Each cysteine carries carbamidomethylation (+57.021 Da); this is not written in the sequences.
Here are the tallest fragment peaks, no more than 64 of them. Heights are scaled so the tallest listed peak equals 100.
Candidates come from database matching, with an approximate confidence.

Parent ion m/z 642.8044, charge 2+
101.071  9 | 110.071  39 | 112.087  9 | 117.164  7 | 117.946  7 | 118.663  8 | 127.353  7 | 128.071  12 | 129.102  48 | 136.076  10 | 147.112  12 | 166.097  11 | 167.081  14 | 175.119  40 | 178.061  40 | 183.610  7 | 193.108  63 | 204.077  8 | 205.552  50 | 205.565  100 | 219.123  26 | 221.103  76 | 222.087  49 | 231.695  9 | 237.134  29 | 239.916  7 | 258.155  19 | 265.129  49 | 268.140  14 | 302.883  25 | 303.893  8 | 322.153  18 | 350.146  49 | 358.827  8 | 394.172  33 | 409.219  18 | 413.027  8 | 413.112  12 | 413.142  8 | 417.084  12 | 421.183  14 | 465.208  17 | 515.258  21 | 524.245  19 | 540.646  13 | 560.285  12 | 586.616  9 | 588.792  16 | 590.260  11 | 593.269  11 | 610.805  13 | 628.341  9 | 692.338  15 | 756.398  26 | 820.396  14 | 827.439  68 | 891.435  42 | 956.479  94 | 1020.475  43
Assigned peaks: 101.071 imm Q; 110.071 imm H; 112.087 imm R-17; 128.071 b1; 175.119 y1; 237.134 a2; 258.155 y2-64; 265.129 b2; 322.153 y2; 394.172 b3; 465.208 b4; 515.258 y4-64; 593.269 b5; 610.805 parent-64^2; 628.341 y5-64; 692.338 y5; 756.398 y6-64; 820.396 y6; 827.439 y7-64; 891.435 y7; 956.479 y8-64; 1020.475 y8
Possible peptides:
* [+26.0157]-THEAQIQEM[+15.9949]R - 0.85
* something unlisted - 0.15
Precursor mass error: +1.1 ppm | Explained intensity: 44% | Source protein: Myosin-9 (Myh9, Q8VDD5) | Residues: 1182-1191 | Observed mass: 1283.594 Da

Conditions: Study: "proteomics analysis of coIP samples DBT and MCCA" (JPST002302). This one is from Mus musculus. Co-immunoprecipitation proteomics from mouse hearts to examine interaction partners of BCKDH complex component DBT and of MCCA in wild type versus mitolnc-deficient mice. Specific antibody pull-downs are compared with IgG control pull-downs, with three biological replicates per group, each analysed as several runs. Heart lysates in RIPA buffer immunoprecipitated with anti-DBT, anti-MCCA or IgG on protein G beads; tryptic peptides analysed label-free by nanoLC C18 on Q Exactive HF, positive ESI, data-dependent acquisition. Recorded for this sample: genotype: wild type; treatment: IgG control pull-down. enzyme=trypsin. Fragmented using HCD.